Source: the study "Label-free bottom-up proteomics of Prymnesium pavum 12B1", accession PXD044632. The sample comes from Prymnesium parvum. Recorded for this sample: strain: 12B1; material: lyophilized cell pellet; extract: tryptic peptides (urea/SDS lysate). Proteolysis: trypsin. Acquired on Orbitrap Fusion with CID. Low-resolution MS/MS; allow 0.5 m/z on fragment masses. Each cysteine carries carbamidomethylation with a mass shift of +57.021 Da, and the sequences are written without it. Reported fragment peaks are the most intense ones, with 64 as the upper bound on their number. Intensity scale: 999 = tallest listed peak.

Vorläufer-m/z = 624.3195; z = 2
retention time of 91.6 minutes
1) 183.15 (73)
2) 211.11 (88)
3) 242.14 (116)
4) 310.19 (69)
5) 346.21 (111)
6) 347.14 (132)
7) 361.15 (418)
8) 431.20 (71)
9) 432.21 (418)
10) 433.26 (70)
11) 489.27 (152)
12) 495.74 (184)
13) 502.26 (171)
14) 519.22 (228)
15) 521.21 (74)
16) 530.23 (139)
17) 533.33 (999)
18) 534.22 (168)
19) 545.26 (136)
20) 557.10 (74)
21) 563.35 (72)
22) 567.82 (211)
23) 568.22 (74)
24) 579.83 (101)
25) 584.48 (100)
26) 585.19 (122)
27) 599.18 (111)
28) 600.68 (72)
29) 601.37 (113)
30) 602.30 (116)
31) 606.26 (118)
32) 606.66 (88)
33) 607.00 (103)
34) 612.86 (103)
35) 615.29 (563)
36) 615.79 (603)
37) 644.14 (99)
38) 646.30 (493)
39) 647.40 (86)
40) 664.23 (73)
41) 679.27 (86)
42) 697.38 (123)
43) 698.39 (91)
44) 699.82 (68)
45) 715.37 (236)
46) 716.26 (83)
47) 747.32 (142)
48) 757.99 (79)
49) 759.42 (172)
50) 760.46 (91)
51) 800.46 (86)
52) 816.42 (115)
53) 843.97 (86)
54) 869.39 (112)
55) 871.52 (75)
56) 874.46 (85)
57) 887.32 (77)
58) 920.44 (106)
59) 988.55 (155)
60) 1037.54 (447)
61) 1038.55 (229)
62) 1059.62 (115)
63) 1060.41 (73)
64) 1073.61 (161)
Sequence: STANDLLTAWR
Est. probability: 99%
Calculated monoisotopic mass: 1246.6306 Da
Cleavages seen: 9 of 10
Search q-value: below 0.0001
Protein match: Calponin-homology (CH) domain-containing protein (AB1Y20_010814, A0AB34ISG1)
Protein positions: 1058-1068
Observed mass: 1246.624 Da
Peaks accounted for:
* 361.15 = y2
* 432.21 = y3
* 533.33 = y4
* 646.30 = y5
* 759.42 = y6
* 874.46 = y7
* 988.55 = y8
* 1059.62 = y9
* 489.27 = b5
* 602.30 = b6
* 715.37 = b7
* 816.42 = b8
* 887.32 = b9
* 1073.61 = b10
* 521.21 = y9-H2O 2+
* 242.14 = b3-H2O
* 585.19 = b6-NH3
* 697.38 = b7-H2O
* 869.39 = b9-H2O
* 346.21 = a4
* 615.79 = prec-H2O 2+
* 433.26 = y3 13C
* 534.22 = y4 13C
* 647.40 = y5 13C
* 716.26 = b7 13C
* 760.46 = y6 13C